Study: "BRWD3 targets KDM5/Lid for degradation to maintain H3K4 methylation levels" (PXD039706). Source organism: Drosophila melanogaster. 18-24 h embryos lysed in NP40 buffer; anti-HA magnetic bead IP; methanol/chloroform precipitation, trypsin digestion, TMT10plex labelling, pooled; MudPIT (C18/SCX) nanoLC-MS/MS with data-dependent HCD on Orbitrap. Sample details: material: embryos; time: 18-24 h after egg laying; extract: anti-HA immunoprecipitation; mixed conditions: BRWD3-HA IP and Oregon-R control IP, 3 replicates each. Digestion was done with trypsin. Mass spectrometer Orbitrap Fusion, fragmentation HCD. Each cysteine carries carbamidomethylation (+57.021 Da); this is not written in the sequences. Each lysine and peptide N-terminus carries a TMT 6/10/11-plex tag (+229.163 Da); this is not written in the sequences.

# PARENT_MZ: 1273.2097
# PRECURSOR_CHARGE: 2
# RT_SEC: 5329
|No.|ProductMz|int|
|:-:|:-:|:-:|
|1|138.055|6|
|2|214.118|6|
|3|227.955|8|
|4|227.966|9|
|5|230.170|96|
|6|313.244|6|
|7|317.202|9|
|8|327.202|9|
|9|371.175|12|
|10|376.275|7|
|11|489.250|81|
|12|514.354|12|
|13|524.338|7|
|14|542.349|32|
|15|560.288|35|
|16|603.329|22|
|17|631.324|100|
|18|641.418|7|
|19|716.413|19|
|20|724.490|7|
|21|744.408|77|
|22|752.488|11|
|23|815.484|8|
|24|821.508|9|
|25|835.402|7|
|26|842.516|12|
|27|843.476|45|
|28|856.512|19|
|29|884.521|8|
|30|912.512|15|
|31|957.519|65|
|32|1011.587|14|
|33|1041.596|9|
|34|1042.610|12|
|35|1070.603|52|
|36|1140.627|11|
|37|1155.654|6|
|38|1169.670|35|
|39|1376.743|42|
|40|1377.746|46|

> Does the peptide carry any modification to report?
No modification to report.

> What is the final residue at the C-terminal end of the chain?
F (phenylalanine).

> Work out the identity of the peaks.
214.118,VN internal
230.170,cleaved tag
317.202,b1
327.202,IVN internal
371.175,PLC internal
489.250,b3
524.338,PSK-H2O internal
542.349,PSK internal
560.288,b4
603.329,a5
631.324,b5
641.418,VPSK internal
716.413,a6
744.408,b6
752.488,PSKPL internal
815.484,a7
835.402,y7
843.476,b7
912.512,PSKPLC internal
957.519,b8
1042.610,a9
1070.603,b9
1169.670,b10
1376.743,y10
1377.746,y10 isotope

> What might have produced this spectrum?
SGDAAIVNLVPSKPLCVEAF (near certain, 99%)

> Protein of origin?
Elongation factor 1-alpha 1 (eEF1alpha1, P08736), residues 396 to 415.